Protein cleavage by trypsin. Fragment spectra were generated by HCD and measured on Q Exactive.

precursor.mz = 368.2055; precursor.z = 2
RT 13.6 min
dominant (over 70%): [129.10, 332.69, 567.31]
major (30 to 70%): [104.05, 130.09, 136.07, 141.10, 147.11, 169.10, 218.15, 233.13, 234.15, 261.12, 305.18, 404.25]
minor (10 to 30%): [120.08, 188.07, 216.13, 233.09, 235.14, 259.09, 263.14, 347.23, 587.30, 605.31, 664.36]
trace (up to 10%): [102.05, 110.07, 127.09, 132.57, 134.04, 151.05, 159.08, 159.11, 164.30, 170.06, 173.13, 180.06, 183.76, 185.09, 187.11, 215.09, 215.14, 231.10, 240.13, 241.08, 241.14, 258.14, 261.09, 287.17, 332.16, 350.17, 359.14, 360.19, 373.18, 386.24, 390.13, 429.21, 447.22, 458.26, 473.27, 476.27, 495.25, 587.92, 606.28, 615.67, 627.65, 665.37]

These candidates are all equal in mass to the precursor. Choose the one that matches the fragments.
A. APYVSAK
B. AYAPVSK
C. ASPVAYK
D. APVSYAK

A fits best.

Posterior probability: 99%
Assignments:
mz,ion
129.10,y1-H2O
130.09,y1-NH3
136.07,immonium Y
141.10,a2
147.11,y1
159.08,int SA
159.11,int VS-CO
169.10,b2
187.11,int VS
218.15,y2
233.13,int PY-CO
235.14,int YV-CO
240.13,int VSA-H2O
258.14,int VSA
261.12,int PY
263.14,int YV
287.17,y3-H2O
305.18,y3
332.16,b3
332.69,y6 2+
350.17,int YVS
360.19,int PYV
386.24,y4-H2O
404.25,y4
447.22,int PYVS
567.31,y5
664.36,y6